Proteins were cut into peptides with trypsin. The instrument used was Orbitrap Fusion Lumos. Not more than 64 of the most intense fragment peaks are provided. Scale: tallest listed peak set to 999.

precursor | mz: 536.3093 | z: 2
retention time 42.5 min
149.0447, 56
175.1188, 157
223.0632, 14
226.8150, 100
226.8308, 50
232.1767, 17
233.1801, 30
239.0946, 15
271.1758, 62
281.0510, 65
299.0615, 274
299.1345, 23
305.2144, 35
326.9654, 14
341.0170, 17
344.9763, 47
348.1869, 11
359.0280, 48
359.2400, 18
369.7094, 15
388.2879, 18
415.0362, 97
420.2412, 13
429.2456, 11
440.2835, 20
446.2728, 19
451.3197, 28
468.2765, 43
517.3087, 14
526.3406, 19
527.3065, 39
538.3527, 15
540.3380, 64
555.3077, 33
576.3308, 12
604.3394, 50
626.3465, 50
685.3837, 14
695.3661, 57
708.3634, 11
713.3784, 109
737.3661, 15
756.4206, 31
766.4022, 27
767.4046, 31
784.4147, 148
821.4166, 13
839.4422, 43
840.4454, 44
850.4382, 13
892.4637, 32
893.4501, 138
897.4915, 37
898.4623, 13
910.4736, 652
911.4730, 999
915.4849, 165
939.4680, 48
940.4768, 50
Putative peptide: [TMTpro]-YSASALR 99%
Modified residues: a TMTpro tag on the N-terminus
Calculated mass: 1070.6045 Da
Matched intensity: 23%
Order not shown by the fragments: none
Labelled peaks: y1 175.12; y3 359.24; y4 446.27; y5 517.31; y6 604.34; b1 468.28; b2 555.31; b3 626.35; b4 713.38; b5 784.41; b6 897.49; y2-NH3 271.18; y4-NH3 429.25; b4-H2O 695.37; b5-H2O 766.40; a1 440.28; a4 685.38; a5 756.42; p-H2O(2+) 527.31; cleaved tag 305.21